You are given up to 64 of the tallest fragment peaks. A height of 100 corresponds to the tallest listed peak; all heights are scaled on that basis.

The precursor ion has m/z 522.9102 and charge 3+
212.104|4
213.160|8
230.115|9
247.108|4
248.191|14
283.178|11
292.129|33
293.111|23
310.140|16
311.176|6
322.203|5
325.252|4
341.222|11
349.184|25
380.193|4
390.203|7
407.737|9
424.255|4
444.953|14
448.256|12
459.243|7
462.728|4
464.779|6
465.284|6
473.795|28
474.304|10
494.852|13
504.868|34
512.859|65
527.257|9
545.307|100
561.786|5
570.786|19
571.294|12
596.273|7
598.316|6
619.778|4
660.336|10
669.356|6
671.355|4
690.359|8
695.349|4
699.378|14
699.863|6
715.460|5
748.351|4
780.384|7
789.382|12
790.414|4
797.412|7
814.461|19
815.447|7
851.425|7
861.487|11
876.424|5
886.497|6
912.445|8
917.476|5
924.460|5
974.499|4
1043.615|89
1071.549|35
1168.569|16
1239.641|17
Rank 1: AGTVS[+79.9663]PGKEDPVSSR
Est. probability: 99%
Mods: phosphorylation on S5
Elemental formula: C61H104N19O27P
Monoisotopic mass: 1565.7087 Da
Error: +0.1 ppm
Protein match: G protein-regulated inducer of neurite outgrowth 1 (GPRIN1, Q7Z2K8)
Precursor neutral mass: 1565.709 Da
Order taken from the database: G2-T3, S13-R15
Peak labels:
ion	m/z
y3	349.184
y4	448.256
y5	545.307
y6	660.336
y7	789.382
y8	917.476
y8++	459.243
y9	974.499
y10	1071.549
y11++	619.778
y14++	748.351
b3	230.115
y11-H3PO4++	570.786
y12-H3PO4	1239.641
b3-H2O	212.104
b4-H2O	311.176
b10-H3PO4	924.460
b10-H3PO4++	462.728
internal PGK	283.178

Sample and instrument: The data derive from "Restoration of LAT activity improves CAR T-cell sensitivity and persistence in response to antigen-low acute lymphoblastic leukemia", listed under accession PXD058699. Origin (species): Homo sapiens. The proteins underwent trypsin digestion. Tandem mass spectra were obtained on Q Exactive HF-X. These are deconvoluted peaks, so an ion of higher charge, the precursor included, can appear at its 1+ m/z.